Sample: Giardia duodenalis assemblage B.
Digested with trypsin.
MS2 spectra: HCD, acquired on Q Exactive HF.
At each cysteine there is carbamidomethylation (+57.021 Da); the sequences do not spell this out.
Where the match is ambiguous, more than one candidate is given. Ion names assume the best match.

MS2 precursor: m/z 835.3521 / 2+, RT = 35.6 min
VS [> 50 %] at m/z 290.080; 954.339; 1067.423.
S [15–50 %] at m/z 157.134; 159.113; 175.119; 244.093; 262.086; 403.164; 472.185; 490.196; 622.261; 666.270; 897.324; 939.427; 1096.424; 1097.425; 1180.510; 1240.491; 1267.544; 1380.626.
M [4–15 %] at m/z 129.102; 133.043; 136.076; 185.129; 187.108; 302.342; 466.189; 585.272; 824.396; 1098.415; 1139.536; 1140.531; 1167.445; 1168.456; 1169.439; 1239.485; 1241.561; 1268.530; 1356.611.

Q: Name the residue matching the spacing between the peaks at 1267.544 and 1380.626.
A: For a gap of 113.082, the match is leucine or isoleucine (L/I), with residue mass 113.084.

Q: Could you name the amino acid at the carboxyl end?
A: It is arginine (R).

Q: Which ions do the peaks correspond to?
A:
  175.119 y(1)
  622.261 y(5)
  897.324 y(7)
  954.339 y(8)
  1067.423 y(9)
  1180.510 y(10)
  1267.544 y(11)
  1380.626 y(12)
  290.080 b(2)
  403.164 b(3)
  490.196 b(4)
  472.185 b(4)-H2O
  585.272 b(5)-H2O
  133.043 a(1)
  262.086 a(2)

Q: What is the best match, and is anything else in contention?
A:
1. CELSILGCDACSER - 0.99

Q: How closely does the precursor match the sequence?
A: The calculated m/z comes out at 835.3526, for an error of -0.6 ppm.

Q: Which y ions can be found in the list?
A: y1, y5, y7, y8, y9, y10, y11 and y12.

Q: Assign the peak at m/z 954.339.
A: The signal at m/z 954.339 is annotated y(8): the last 8 residues (GCDACSER), charge 1+.

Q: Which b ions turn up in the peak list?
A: b2, b3 and b4.